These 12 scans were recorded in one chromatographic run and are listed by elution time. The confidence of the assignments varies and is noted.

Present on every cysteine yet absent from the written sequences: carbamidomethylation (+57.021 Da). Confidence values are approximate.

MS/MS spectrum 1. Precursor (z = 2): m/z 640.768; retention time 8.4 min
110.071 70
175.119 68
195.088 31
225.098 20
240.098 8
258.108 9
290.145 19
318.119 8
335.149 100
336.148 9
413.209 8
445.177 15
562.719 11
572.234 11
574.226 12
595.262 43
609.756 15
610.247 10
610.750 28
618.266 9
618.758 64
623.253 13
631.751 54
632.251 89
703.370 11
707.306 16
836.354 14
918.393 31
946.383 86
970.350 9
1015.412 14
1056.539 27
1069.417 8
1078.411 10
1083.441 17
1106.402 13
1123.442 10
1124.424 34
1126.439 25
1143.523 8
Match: HGVEETAAECR and a sodium ion in place of a proton (+21.982 Da), position not fixed by the fragments (0.90)
Taxon: Bos taurus; Neutral mass: 1279.521 Da
Fragment matches: H immonium at 110.07 | y1 at 175.12 | b2 at 195.09 | y2-NH3 at 318.12 | y2 at 335.15 | b4 at 445.18 | y10^2 at 572.23 | b5 at 574.23 | p-H2O^2 at 631.75 | p-NH3^2 at 632.25 | y6 at 707.31 | y7 at 836.35 | a9 at 918.39 | b9 at 946.38 | y8-NH3 at 970.35 | y9-NH3 at 1069.42 | b10 at 1106.40 | y10-NH3 at 1126.44

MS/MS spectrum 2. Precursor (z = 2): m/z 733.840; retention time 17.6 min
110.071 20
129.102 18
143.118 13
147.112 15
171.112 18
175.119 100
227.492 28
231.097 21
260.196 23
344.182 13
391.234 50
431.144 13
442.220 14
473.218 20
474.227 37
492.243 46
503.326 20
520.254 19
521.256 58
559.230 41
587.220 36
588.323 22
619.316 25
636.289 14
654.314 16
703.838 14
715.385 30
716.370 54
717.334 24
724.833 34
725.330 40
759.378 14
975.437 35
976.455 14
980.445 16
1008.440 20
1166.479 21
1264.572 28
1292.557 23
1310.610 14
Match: no peptide assigned
Neutral mass: 1465.665 Da

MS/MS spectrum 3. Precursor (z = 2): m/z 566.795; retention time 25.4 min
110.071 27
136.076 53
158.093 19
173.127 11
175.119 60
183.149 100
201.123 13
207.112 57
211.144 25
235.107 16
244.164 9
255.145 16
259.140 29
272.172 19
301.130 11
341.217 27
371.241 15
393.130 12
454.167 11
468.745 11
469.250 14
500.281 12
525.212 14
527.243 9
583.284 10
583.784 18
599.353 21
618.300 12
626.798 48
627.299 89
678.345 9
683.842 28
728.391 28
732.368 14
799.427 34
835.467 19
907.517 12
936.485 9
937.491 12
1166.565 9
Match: unassigned
Neutral mass: 1131.575 Da

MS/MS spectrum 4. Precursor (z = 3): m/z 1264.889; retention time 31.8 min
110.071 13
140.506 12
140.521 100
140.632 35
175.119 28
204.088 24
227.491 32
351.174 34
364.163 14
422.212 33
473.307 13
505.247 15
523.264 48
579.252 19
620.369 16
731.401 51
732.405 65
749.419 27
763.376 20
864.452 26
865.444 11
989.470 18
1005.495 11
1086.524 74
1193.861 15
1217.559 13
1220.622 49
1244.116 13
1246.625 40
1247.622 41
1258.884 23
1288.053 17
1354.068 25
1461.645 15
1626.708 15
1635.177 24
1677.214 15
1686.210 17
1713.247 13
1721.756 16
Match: VNHATPSASYAHSADRDWYSDNEMPPEALSQGCK picked at isotope +1 (0.80); VNHATPSASYAHSADRDWYSDN(deam)EMPPEALSQGCK (0.10)
The extra dalton could be deamidation or an isotope peak.
Taxon: Bos taurus; Neutral mass: 3791.645 Da (M+1 peak)
Fragment matches (best match): H immonium at 110.07 | b3 at 351.17 | y3 at 364.16 | b4 at 422.21 | b5-H2O at 505.25 | b5 at 523.26 | y5 at 579.25 | y7 at 763.38 | y9 at 989.47 | y10 at 1086.52 | y11 at 1217.56 | p-NH3^3 at 1258.88 | b23^2 at 1288.05 | y29-NH3^2 at 1626.71 | y29^2 at 1635.18 | y30-NH3^2 at 1677.21

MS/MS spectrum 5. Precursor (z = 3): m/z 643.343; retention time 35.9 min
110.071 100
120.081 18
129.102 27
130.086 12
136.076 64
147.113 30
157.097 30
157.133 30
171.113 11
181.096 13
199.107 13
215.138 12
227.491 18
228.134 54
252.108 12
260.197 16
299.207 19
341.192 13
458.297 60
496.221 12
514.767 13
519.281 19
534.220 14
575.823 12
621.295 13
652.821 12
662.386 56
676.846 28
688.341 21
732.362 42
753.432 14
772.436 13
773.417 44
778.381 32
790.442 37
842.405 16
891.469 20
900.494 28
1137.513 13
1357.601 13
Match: AINHVQDIHFEAVIGHK (0.99)
Share of listed intensity explained: 39%; Taxon: Bos taurus; Neutral mass: 1927.007 Da; Cleavage: one end was not made by the enzyme
Fragment matches: H immonium at 110.07 | F immonium at 120.08 | y1-H2O at 129.10 | y1-NH3 at 130.09 | y1 at 147.11 | a2 at 157.13 | y3 at 341.19 | b9^2 at 514.77 | y9^2 at 519.28 | y10^2 at 575.82 | b11^2 at 652.82 | b12^2 at 688.34 | y7 at 753.43 | b7 at 778.38 | b8 at 891.47 | y8 at 900.49

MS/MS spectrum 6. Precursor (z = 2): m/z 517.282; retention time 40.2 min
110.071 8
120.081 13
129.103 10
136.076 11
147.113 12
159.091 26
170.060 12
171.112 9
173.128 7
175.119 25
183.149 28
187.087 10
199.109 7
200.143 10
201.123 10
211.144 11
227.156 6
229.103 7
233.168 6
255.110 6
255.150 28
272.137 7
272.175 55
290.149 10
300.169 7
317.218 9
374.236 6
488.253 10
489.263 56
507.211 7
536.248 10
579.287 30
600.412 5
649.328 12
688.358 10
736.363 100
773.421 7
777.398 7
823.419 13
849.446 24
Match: PLYDLDLGK (0.30); anything else (0.70)
Neutral mass: 1032.549 Da
Fragment matches: y1-H2O at 129.10 | Y immonium at 136.08 | y1 at 147.11 | a2 at 183.15 | b2 at 211.14 | y3 at 317.22 | y7 at 823.42

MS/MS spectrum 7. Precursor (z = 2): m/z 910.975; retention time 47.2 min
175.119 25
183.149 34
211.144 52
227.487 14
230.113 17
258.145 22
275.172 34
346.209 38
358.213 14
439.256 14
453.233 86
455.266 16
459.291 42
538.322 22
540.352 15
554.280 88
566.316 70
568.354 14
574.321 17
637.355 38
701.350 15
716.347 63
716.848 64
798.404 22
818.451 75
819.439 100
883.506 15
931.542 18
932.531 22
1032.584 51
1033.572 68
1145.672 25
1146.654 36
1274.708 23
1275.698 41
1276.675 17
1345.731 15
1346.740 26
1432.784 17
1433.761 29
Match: SATQSAEITIPVTFQ(deam)AR (0.70); SATQSAEITIPVTFQAR picked at isotope +1 (0.05); SATQ(deam)SAEITIPVTFQAR (0.05); anything else (0.20)
Taxon: Bos taurus; Neutral mass: 1819.935 Da
Fragment matches (best match): y1 at 175.12 | y7 at 819.44 | y8 at 932.53 | y9 at 1033.57 | y10 at 1146.65 | y11 at 1275.70 | y12 at 1346.74 | y13 at 1433.76

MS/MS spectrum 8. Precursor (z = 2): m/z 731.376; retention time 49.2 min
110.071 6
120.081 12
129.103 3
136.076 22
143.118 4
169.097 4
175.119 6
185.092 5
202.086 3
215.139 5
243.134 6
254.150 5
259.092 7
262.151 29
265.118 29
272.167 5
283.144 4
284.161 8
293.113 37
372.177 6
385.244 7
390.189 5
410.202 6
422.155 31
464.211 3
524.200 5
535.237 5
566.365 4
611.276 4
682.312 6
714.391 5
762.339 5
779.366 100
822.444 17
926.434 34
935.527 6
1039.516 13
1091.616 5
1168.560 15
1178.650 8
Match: AGPTFCLPPTFPR picked at isotope +1 (0.40); ISALMDNREKER (0.10); anything else (0.50)
More than one sequence is compatible with the scan.
Neutral mass: 1460.737 Da (M+1 peak)
Fragment matches (best match): F immonium at 120.08 | y1 at 175.12 | y2 at 272.17 | y6 at 714.39

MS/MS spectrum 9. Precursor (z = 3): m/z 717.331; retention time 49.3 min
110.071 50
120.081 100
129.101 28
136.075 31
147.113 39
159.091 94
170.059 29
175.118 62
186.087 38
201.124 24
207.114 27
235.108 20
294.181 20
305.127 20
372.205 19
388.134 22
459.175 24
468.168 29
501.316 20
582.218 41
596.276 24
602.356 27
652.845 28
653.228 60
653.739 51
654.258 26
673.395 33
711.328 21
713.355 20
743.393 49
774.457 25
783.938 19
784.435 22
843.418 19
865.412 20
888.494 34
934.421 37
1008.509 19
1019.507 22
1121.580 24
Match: FSWFVDDVEVNTATTKPR + a calcium ion in place of two protons (+37.947 Da) (site open) (0.40); anything else (0.60)
Neutral mass: 2148.971 Da
Fragment matches: F immonium at 120.08 | W immonium at 159.09 | y1 at 175.12 | a2 at 207.11 | b2 at 235.11 | y4 at 501.32 | y5 at 602.36 | y6 at 673.40 | p-H2O^3 at 711.33 | y7 at 774.46 | y15^2 at 865.41 | y8 at 888.49

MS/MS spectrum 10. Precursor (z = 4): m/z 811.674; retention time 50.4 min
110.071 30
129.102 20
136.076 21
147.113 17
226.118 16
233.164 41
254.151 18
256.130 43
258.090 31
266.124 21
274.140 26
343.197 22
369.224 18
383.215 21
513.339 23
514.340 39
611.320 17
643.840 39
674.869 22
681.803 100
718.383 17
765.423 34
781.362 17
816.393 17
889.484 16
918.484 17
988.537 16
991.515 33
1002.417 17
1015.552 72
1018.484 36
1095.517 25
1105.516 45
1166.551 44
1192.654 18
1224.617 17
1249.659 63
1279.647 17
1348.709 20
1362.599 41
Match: HQWVVQNN(deam)GHTVMVLLENKPSIAGGGLSTR (0.45); HQWVVQN(deam)NGHTVMVLLENKPSIAGGGLSTR (0.10); anything else (0.45)
Too few site-determining ions to place the modification firmly.
Neutral mass: 3242.667 Da
Fragment matches (best match): H immonium at 110.07 | b2 at 266.12 | y8 at 718.38 | b14^2 at 816.39 | y11 at 1015.55

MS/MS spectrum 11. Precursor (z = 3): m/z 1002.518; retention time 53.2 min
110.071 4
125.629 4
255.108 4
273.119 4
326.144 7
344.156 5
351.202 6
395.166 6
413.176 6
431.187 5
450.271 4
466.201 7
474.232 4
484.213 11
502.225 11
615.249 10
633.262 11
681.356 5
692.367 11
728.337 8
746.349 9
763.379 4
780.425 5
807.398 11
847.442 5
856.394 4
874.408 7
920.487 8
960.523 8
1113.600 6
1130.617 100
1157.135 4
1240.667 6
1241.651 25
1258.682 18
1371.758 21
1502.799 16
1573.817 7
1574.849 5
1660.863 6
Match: VLLHASGQMTVNQARSAARTVSAHSQER (0.35); anything else (0.65)
Neutral mass: 3004.532 Da
Fragment matches: H immonium at 110.07 | y4-NH3 at 502.23 | b13-H2O^2 at 681.36 | b16^2 at 847.44 | y11 at 1241.65

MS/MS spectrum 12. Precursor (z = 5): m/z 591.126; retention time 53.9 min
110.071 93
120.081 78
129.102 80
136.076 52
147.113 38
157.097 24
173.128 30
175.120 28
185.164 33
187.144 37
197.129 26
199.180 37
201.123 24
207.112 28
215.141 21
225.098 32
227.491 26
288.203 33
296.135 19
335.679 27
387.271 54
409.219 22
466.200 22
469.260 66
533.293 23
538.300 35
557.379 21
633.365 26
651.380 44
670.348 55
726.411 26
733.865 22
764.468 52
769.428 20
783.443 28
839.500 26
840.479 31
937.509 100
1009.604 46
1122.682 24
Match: unknown
Neutral mass: 2950.594 Da

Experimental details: The specimen is from Bos taurus. Conditions of this sample: strain: Holstein; material: rumen epithelium. Peptides were produced with trypsin as the protease. Measured on Q Exactive HF (HCD).